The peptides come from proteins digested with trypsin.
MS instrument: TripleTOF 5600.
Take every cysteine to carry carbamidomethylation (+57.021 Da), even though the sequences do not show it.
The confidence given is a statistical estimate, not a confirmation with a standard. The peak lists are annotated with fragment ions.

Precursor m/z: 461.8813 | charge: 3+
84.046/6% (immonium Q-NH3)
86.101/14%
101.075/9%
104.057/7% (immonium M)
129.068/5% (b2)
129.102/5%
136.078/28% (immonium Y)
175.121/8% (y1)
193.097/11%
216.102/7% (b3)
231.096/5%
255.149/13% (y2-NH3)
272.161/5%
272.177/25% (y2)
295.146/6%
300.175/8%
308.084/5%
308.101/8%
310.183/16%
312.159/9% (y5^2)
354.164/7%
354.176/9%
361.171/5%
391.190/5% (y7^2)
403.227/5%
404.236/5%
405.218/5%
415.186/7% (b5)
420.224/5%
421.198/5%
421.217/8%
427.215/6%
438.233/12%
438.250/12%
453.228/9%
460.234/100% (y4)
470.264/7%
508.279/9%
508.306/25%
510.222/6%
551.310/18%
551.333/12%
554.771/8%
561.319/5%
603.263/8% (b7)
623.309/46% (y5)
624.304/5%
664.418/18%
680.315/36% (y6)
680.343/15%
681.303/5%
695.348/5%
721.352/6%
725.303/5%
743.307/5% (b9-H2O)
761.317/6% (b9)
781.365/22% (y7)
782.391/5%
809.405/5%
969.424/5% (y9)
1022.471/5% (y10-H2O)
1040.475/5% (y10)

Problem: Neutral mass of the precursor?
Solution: Using (m/z − 1.00728) × 3, the mass is 1382.622 Da.

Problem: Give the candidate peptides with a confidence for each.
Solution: GASQAGMTGYGMPR, probability 0.99

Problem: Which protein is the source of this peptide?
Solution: Transgelin-2 (TAGLN2, P37802), residues 183 to 196 (not unique: other genes encoding it, 1).

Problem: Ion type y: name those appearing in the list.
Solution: y1, y2, y4, y5, y6, y7, y9 and y10.

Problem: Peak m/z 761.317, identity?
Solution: The peak at m/z 761.317 is the ion b9, which here means the first 9 residues (GASQAGMTG), charge 1+.

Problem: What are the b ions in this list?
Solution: b2, b3, b5, b7 and b9.